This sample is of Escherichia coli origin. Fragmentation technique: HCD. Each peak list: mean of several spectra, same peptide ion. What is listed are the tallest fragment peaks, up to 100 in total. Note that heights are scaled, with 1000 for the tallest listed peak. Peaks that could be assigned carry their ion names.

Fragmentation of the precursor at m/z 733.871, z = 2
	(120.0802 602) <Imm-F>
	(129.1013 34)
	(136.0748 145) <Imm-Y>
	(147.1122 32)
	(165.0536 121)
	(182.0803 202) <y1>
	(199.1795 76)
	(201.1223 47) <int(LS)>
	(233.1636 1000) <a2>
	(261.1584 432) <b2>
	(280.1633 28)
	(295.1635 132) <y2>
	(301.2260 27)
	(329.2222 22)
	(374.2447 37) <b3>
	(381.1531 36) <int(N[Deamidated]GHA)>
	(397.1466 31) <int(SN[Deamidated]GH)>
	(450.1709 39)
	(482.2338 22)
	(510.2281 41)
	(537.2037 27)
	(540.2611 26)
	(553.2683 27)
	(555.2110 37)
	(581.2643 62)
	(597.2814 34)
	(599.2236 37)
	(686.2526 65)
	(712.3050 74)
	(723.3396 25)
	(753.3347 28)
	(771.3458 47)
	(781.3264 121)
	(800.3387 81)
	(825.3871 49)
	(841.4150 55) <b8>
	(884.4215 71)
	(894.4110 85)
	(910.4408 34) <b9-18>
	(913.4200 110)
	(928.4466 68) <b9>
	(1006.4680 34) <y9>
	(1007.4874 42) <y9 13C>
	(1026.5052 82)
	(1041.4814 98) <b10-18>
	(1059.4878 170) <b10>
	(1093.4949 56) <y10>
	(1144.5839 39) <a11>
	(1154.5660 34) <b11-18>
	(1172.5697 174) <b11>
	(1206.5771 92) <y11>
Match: FILSN[Deamidated]GHASMLLY - almost certain
Molecular formula: C68H103N15O19S | Calculated monoisotopic mass: 1465.7275 Da | Stretches of unproven order: F1-I2, N5-A8